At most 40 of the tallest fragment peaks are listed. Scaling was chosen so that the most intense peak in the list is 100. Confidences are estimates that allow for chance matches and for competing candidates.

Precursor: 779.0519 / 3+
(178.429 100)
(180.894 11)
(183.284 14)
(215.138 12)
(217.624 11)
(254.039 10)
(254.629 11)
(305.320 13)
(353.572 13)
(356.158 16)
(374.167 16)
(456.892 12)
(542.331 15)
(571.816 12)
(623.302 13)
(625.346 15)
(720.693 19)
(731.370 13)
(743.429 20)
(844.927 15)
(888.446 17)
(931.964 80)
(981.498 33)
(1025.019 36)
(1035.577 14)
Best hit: ASQSVSSNLAW(diox)YQQKPGQAPR, 35%
Matched peaks: 931.964 (y(16)++) | 1025.019 (y(18)++) | 981.498 (y(17)++) | 888.446 (y(15)++) | 374.167 (b(4)) | 356.158 (b(4)-H2O) | 625.346 (y(6)) | 844.927 (y(14)++) | 731.370 (y(12)++)

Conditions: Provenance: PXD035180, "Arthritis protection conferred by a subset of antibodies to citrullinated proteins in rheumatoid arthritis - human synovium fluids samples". The sample is from Homo sapiens. Sample conditions: material: synovial fluid, immunoprecipitated; clinical group: rheumatoid arthritis. Protease used: trypsin. Instrument = Orbitrap Fusion Lumos; fragmentation = HCD.